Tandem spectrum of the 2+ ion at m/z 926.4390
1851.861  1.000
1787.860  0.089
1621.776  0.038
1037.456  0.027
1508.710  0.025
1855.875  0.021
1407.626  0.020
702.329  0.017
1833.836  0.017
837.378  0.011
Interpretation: TEITGAEIAEEM[Oxidation]EKER
Assignment confidence: 0.90
PTMs: oxidation on M12
Formula: C75H126N20O32S
Intensity explained: 86%
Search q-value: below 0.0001
Protein's organism: Mus musculus
Neutral mass: 1850.863 Da
What each peak is:
mz,ion
702.33,b7
837.38,y6
1037.46,y8
1621.78,y14
1851.86,precursor

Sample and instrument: Sample origin: Mus musculus. Sample details: extract: BONCAT-labelled protein enrichment (DBCO beads). The digesting enzyme was trypsin. The experiment used timsTOF Pro as its mass spectrometer.